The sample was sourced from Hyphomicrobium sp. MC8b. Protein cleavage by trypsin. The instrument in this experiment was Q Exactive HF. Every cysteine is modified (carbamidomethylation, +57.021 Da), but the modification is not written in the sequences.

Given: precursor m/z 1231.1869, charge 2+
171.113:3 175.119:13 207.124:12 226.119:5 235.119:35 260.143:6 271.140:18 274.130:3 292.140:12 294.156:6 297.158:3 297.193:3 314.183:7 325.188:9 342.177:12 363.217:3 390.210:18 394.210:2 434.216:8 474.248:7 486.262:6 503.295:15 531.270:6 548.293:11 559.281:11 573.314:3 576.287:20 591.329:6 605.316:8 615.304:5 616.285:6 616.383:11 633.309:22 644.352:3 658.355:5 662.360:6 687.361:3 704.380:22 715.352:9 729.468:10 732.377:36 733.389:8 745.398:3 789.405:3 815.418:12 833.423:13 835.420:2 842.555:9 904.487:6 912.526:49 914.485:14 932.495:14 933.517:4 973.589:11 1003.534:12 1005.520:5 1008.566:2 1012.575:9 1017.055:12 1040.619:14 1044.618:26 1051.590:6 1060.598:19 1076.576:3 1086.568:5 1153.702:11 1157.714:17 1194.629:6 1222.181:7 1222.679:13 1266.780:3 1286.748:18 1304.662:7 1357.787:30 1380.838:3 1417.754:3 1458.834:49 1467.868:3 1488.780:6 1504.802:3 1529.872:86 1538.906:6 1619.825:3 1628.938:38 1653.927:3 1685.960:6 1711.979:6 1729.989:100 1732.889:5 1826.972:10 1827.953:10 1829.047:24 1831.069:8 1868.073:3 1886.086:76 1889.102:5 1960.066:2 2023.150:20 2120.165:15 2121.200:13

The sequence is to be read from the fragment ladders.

With m/z 1231.1869 and charge 2+, the precursor has a neutral mass of 2460.359 Da.

Stepping through the y ions from the C-terminus, beginning from water plus a proton (19.018):
y1 175.119: +156.101 = R
y(n) 390.210: +215.091 = perhaps N + T, or Q + S (order unknown)
y(n) 503.295: +113.085 = L/I
y(n) 616.383: +113.088 = L/I
y(n) 729.468: +113.085 = L/I
y(n) 842.555: +113.087 = L/I
y(n) 973.589: +131.034 = M
y(n) 1044.618: +71.029 = A
y(n) 1157.714: +113.096 = L/I
y(n) 1286.748: +129.034 = E
y(n) 1357.787: +71.039 = A
y(n) 1458.834: +101.047 = T
y(n) 1529.872: +71.038 = A
y(n) 1628.938: +99.066 = V
y(n) 1729.989: +101.051 = T
y(n) 1829.047: +99.058 = V
y(n) 1886.086: +57.039 = G
y(n) 2023.150: +137.064 = H
Spacing between the final y ion and MH+: 438.22 = a gap (residues unknown)

b-ion ladder, read starting at the N-terminus, from a single proton (1.007):
b(n) 271.140: +270.133 = perhaps N + R (order unknown)
b(n) 342.177: +71.037 = A
b(n) 576.287: +234.110 = perhaps A + Y, or F + S, or H + P (order unknown)
b(n) 633.309: +57.022 = G
b(n) 732.377: +99.068 = V
b(n) 833.423: +101.046 = T
b(n) 932.495: +99.072 = V
b(n) 1003.534: +71.039 = A
b(n) 1304.662: +301.128 = a gap (residues unknown)
b(n) 1417.754: +113.092 = L/I
b(n) 1488.780: +71.026 = A
b(n) 1619.825: +131.045 = M

The complement of y 2023.150 lies 97.05 from b 342.177: P

Partial sequence: [gap 270.133]APHGVTVATAELAMLLLL[gap 215.091]R. I and L are not distinguished.

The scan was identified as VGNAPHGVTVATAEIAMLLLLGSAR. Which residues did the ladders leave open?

VGN accounts for the 270.133 gap (calc. 270.133).
GSA accounts for the 215.091 gap (calc. 215.091).
Peptide mass: 2460.352 Da (calculated).

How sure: firm
Fragment assignments:
y1: 175.119
y4: 390.210
y5: 503.295
y6: 616.383
y7: 729.468
y8: 842.555
y9: 973.589
y10: 1044.618
y11: 1157.714
y12: 1286.748
y13: 1357.787
y14: 1458.834
y15: 1529.872
y16: 1628.938
y17: 1729.989
y18: 1829.047
y19: 1886.086
y20: 2023.150
y21: 2120.165
y21++: 1060.598
b3: 271.140
b4: 342.177
b6: 576.287
b7: 633.309
b8: 732.377
b9: 833.423
b10: 932.495
b11: 1003.534
b14: 1304.662
b15: 1417.754
b16: 1488.780
b17: 1619.825
b18: 1732.889
y5-NH3: 486.262
y17-H2O: 1711.979
y19-H2O: 1868.073
y21-H2O++: 1051.590
b7-H2O: 615.304
b7-NH3: 616.285
b8-NH3: 715.352
b9-H2O: 815.418
b10-H2O: 914.485
b12-H2O: 1086.568
b19-H2O: 1827.953
a4: 314.183
a6: 548.293
a7: 605.316
a8: 704.380
p-H2O++: 1222.181
p-NH3++: 1222.679
VA internal: 171.113
PH-CO internal: 207.124
PH internal: 235.119
PHG internal: 292.140
HGV internal: 294.156
PHGVTV internal: 591.329